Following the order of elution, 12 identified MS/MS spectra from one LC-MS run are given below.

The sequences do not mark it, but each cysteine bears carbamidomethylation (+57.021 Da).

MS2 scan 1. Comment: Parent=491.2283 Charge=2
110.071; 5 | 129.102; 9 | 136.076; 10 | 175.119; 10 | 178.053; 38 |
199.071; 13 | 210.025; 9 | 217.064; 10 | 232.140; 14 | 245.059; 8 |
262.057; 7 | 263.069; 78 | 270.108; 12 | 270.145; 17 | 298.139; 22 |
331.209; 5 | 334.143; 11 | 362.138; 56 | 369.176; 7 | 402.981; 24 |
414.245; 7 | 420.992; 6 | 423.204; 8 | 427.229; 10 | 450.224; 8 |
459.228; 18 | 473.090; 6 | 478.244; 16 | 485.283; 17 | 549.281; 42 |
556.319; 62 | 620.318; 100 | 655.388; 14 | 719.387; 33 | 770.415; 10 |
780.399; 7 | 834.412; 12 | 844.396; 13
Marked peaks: [(175.119, "y1"), (199.071, "b2-CH4SO"), (232.140, "y2"), (245.059, "b2-H2O"), (263.069, "b2"), (298.139, "b3-CH4SO"), (331.209, "y3"), (334.143, "a3"), (362.138, "b3"), (369.176, "b4-CH4SO"), (414.245, "y4-CH4SO"), (459.228, "precursor-CH4SO++"), (478.244, "y4"), (485.283, "y5-CH4SO"), (549.281, "y5"), (556.319, "y6-CH4SO"), (620.318, "y6"), (655.388, "y7-CH4SO"), (719.387, "y7"), (770.415, "y8-CH4SO"), (834.412, "y8")]
Putative peptide: M(ox)DVAAM(ox)VGR [near certain, 99%]
Monoisotopic mass: 980.4419 Da

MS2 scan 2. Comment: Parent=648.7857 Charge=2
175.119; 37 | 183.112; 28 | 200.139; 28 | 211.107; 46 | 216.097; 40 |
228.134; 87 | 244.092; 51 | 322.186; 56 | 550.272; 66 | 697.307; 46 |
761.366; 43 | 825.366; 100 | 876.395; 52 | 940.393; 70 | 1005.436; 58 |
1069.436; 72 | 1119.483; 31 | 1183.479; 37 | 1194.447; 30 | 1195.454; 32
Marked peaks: [(175.119, "y1"), (200.139, "a2"), (211.107, "b2-NH3"), (216.097, "NE-CO internal"), (228.134, "b2"), (244.092, "NE internal"), (322.186, "y2"), (550.272, "y4"), (697.307, "y5"), (761.366, "y6-CH4SO"), (825.366, "y6"), (876.395, "y7-CH4SO"), (940.393, "y7"), (1005.436, "y8-CH4SO"), (1069.436, "y8"), (1119.483, "y9-CH4SO"), (1183.479, "y9")]
Putative peptide: INEDQM(ox)NNFR [near certain, 99%]
Monoisotopic mass: 1295.5564 Da

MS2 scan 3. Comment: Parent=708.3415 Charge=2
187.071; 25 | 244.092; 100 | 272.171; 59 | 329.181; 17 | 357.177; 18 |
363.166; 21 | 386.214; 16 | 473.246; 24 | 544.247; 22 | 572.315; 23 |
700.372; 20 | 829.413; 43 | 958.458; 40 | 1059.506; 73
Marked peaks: [(187.071, "b2"), (244.092, "b3"), (272.171, "y2"), (329.181, "a4"), (357.177, "b4"), (386.214, "y3"), (473.246, "y4"), (572.315, "y5"), (700.372, "y6"), (829.413, "y7"), (958.458, "y8"), (1059.506, "y9")]
Putative peptide: DAGLTEEQVSNPR [near certain, 99%]
Monoisotopic mass: 1414.6688 Da

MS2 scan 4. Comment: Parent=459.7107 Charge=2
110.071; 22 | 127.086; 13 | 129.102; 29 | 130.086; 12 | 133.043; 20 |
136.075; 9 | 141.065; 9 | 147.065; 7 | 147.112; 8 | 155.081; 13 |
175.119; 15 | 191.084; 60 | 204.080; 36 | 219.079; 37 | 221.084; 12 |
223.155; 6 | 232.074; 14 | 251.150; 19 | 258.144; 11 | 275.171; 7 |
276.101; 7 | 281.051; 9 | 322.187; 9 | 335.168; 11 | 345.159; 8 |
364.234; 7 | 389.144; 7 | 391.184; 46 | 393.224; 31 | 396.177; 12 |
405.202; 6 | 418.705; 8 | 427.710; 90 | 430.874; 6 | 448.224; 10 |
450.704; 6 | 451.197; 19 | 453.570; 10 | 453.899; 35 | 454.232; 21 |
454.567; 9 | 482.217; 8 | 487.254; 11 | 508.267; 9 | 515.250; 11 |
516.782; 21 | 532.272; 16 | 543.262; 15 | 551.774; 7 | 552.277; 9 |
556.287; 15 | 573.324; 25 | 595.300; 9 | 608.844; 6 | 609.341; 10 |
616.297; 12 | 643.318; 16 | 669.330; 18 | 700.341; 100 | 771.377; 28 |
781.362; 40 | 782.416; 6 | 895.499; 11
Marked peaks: [(136.075, "imm(Y)"), (155.081, "b2-CH4SO"), (175.119, "y1"), (191.084, "a2"), (219.079, "b2"), (276.101, "b3"), (322.187, "y2"), (393.224, "y3"), (427.710, "precursor-CH4SO++"), (450.704, "precursor-H2O++"), (451.197, "precursor-NH3++"), (556.287, "y4"), (643.318, "y5"), (700.341, "y6"), (771.377, "y7")]
Putative peptide: M(ox)AGSYAFR [near certain, 99%]
Monoisotopic mass: 917.4065 Da
Likely co-fragmented peptide: CALHLLHQEQK [z=3] - y1 147.112, b2 232.074, y2 275.171, b3 345.159, b4 482.217, y4 532.272, b5 595.300, y5 669.330, y6 782.416, y7 895.499

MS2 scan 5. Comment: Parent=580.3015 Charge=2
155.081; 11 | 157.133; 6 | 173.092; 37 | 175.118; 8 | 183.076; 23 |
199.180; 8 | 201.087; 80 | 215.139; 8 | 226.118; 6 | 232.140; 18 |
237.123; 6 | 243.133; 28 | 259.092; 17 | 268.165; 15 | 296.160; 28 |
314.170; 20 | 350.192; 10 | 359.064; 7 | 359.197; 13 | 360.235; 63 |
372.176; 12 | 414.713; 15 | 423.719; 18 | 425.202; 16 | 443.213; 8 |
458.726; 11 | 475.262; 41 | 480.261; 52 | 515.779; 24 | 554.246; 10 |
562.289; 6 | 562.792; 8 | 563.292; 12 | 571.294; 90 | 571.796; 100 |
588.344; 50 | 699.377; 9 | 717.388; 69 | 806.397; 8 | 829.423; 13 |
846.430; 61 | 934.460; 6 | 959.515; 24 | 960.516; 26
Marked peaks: [(173.092, "a2"), (175.118, "y1"), (183.076, "b2-H2O"), (201.087, "b2"), (215.139, "LE-CO internal"), (232.140, "y2"), (243.133, "LE internal"), (259.092, "EE internal"), (296.160, "b3-H2O"), (314.170, "b3"), (350.192, "y6-H2O++"), (359.197, "y6++"), (360.235, "y3"), (372.176, "LEE internal"), (414.713, "y7-H2O++"), (423.719, "y7++"), (425.202, "b4-H2O"), (443.213, "b4"), (475.262, "y4"), (480.261, "y8++"), (515.779, "y9++"), (554.246, "b5-H2O"), (571.294, "precursor-H2O++"), (571.796, "precursor-H2O++ 13C"), (588.344, "y5"), (699.377, "y6-H2O"), (717.388, "y6"), (846.430, "y7"), (959.515, "y8"), (960.516, "y8 13C")]
Putative peptide: EALEELDKGR [near certain, 99%]
Monoisotopic mass: 1158.5881 Da

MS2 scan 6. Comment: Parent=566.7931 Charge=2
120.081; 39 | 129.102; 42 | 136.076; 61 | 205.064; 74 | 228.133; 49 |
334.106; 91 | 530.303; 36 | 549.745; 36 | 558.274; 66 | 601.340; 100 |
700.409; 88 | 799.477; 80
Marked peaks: [(205.064, "b2"), (334.106, "b3"), (530.303, "y5"), (558.274, "precursor-NH3++"), (601.340, "y6"), (700.409, "y7"), (799.477, "y8")]
Putative peptide: M(ox)GEVVANALGR [near certain, 99%]
Monoisotopic mass: 1131.5706 Da

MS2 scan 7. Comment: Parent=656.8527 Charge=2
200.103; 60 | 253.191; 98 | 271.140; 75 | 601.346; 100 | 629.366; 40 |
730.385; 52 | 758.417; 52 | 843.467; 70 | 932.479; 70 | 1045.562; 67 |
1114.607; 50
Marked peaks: [(200.103, "b2"), (271.140, "b3"), (730.385, "y6"), (843.467, "y7")]
Putative peptide: AQAAQLIEQANR [very likely, 90%]
Monoisotopic mass: 1311.6895 Da

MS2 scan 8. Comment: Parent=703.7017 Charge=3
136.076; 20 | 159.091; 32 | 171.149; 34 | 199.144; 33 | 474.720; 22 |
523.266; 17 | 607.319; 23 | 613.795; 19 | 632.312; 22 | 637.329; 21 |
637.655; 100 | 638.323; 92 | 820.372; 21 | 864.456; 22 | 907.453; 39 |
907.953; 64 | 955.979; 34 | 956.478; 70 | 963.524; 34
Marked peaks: [(136.076, "imm(Y)"), (171.149, "a2"), (199.144, "b2"), (637.329, "y5"), (637.655, "y17+++"), (864.456, "y7"), (907.453, "y16++"), (907.953, "y16++ 13C"), (955.979, "y17++"), (956.478, "y17++ 13C"), (963.524, "y8")]
Putative peptide: VVPPGTGICHQVNLEYLGR [very likely, 90%]
Monoisotopic mass: 2108.0837 Da

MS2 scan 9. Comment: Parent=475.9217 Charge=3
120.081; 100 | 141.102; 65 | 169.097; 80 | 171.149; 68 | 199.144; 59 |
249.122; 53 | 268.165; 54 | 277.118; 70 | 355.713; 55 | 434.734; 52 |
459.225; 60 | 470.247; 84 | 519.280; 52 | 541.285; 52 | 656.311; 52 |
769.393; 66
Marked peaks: [(120.081, "imm(F)"), (141.102, "PA-CO internal"), (169.097, "PA internal"), (249.122, "a2"), (268.165, "PAV internal"), (277.118, "b2"), (434.734, "y8++"), (470.247, "y4"), (541.285, "y5"), (656.311, "y6"), (769.393, "y7")]
Putative peptide: EFLPAVIDAAHSR [near certain, 99%]
Monoisotopic mass: 1424.7412 Da

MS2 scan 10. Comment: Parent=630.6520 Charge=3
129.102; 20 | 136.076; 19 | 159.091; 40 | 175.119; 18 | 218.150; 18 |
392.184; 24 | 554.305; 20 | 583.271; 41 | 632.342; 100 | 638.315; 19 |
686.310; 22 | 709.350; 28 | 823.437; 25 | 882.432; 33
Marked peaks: [(129.102, "y1-H2O"), (136.076, "imm(Y)"), (159.091, "imm(W)"), (218.150, "y2"), (392.184, "b7++"), (638.315, "y5"), (686.310, "b6"), (709.350, "y6"), (882.432, "b8")]
Putative peptide: LRDDGEPVWLAEYQAK [very likely, 90%]
Monoisotopic mass: 1888.9319 Da

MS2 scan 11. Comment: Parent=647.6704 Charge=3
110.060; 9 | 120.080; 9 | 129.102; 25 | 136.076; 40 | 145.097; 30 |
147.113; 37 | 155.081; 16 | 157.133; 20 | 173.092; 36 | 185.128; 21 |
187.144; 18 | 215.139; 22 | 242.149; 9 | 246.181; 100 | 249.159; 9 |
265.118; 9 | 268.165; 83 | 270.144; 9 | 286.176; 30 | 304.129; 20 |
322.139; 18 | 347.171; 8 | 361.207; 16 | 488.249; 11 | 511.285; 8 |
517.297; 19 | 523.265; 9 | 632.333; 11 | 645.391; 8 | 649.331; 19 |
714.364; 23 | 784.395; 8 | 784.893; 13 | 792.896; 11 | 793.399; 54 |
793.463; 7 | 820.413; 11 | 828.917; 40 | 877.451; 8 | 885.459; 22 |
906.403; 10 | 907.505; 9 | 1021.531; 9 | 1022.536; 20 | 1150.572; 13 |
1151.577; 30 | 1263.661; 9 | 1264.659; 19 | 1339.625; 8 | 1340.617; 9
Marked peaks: [(120.080, "imm(F)"), (129.102, "y1-H2O"), (136.076, "imm(Y)"), (145.097, "a2"), (147.113, "y1"), (155.081, "b2-H2O"), (157.133, "LA-CO internal"), (173.092, "b2"), (185.128, "LA internal"), (187.144, "TL-CO internal"), (215.139, "TL internal"), (242.149, "LAG internal"), (246.181, "y2"), (265.118, "TY internal"), (268.165, "b3-H2O"), (286.176, "b3"), (304.129, "GTY-H2O internal"), (322.139, "GTY internal"), (361.207, "y3"), (517.297, "y5"), (632.333, "y11++"), (645.391, "y6"), (792.896, "y14++"), (1021.531, "y9"), (1150.572, "y10"), (1263.661, "y11")]
Putative peptide: ATLAGTYLEDNFKGVDVK [near certain, 99%]
Monoisotopic mass: 1939.9891 Da

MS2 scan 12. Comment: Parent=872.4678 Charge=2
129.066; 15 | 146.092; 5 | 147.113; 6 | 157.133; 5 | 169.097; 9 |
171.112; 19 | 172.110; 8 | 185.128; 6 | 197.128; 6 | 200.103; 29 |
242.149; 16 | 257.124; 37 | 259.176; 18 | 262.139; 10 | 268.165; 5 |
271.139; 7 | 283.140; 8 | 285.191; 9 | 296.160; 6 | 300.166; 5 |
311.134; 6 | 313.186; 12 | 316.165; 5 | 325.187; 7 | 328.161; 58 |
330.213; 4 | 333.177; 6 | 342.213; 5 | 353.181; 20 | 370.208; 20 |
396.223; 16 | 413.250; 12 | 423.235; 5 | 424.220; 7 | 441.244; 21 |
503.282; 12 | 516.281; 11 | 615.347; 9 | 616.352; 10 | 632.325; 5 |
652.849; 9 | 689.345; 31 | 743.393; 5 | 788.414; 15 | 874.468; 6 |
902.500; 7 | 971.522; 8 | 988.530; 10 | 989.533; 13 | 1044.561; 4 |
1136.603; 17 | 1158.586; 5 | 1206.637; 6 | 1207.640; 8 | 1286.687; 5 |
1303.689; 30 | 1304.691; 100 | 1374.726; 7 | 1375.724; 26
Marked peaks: [(147.113, "y1"), (171.112, "b2"), (242.149, "b3"), (257.124, "GAQ internal"), (262.139, "y2"), (271.139, "AQA internal"), (316.165, "PAF internal"), (328.161, "GAQA internal"), (333.177, "y3"), (342.213, "a4"), (353.181, "b4-NH3"), (370.208, "b4"), (413.250, "a5"), (423.235, "b5-H2O"), (424.220, "b5-NH3"), (441.244, "b5"), (503.282, "y5"), (516.281, "PAFSL internal"), (615.347, "PAFSLV internal"), (632.325, "y6"), (689.345, "y7"), (788.414, "y8"), (988.530, "y10"), (989.533, "y10 13C"), (1206.637, "y12"), (1207.640, "y12 13C"), (1303.689, "y13"), (1374.726, "y14")]
Putative peptide: IGAQAPAFSLVGEGLADK [near certain, 99%]
Monoisotopic mass: 1742.9203 Da

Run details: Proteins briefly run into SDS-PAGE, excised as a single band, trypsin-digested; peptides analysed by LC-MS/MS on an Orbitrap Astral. Sample conditions: material: biological traces on historical clothing; extract: SDS-PAGE single band, trypsin digest. The peptides come from proteins digested with trypsin. The data come from Orbitrap Astral.